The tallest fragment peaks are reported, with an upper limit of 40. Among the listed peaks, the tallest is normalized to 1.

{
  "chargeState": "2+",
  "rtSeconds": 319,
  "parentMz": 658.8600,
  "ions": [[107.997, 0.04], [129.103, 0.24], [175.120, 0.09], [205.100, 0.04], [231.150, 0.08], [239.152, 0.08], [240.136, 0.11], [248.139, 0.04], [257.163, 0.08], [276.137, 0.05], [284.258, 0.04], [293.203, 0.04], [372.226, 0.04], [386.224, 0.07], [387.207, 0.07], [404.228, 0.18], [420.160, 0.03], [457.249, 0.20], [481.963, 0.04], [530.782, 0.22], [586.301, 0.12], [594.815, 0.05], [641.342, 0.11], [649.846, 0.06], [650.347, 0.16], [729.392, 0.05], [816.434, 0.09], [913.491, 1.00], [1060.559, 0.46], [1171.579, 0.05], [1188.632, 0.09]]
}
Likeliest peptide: KQFPSGGSPQKR
Chance of being right: 99%
Runners-up: nothing close
Modified residues: none
Calculated mass: 1315.6997 Da
Mass error: +4.4 ppm
Bonds covered: 6 of 11
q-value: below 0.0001
Source protein: Small ribosomal subunit protein uS12 (rpsL, A0A8S0XAM9)
Residues: 34-45
Organism: Acididesulfobacillus acetoxydans
Peak identities:
175.120 y1+
239.152 b2-H2O+
240.136 b2-NH3+
248.139 internal QF-CO
257.163 b2+
276.137 internal QF
386.224 b3-H2O+
387.207 b3-NH3+
404.228 b3+
457.249 y9++
530.782 y10++
586.301 y11-NH3++
594.815 y11++
649.846 prec-H2O++
650.347 prec-NH3++
729.392 y7+
816.434 y8+
913.491 y9+
1060.559 y10+
1171.579 y11-NH3+
1188.632 y11+

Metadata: Source species: Acididesulfobacillus acetoxydans. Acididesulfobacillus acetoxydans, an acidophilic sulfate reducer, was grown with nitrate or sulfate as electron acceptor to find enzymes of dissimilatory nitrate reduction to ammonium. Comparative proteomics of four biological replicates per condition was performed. Sample conditions: strain: DSM 29876; material: cells; medium: anoxic basal medium with glycerol and yeast extract; time: mid-exponential phase; treatment: nitrate as electron acceptor (20 mM nitrate). The protease used was trypsin. Measured on Orbitrap Exploris 480 (HCD).